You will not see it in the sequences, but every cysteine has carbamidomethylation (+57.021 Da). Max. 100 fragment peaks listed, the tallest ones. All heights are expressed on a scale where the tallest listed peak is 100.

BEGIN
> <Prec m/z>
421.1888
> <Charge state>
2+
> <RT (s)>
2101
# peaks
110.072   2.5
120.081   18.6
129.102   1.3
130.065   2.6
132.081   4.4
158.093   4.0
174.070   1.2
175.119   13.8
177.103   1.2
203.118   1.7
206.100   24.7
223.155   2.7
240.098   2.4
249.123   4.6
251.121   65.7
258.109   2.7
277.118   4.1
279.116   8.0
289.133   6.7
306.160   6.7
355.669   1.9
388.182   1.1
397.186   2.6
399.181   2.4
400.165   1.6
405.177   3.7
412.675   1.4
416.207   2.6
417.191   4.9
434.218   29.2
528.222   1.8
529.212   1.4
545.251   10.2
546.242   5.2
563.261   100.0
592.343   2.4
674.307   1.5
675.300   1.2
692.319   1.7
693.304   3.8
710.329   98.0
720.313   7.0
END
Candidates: {"MFEQMR": "99%"}
PTMs: none
Monoisotopic mass: 840.3622 Da
Precursor error: +1.0 ppm
Protein match: Eukaryotic translation initiation factor 3 subunit K (EIF3K, Q9UBQ5)
Organism: Homo sapiens
Ion assignments:
immonium F	120.081
y1-NH3	158.093
y1	175.119
int(EQ-H2O)	240.098
int(FE-CO)	249.123
a2	251.121
int(EQ)	258.109
int(FE)	277.118
b2	279.116
y2-NH3	289.133
y2	306.160
y5²⁺	355.669
int(FEQ)	405.177
p-NH3²⁺	412.675
y3-H2O	416.207
y3-NH3	417.191
y3	434.218
y4-H2O	545.251
y4	563.261
y5-H2O	692.319
y5-NH3	693.304
y5	710.329

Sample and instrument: In terms of species, the sample is from Homo sapiens. Fragmentation | HCD.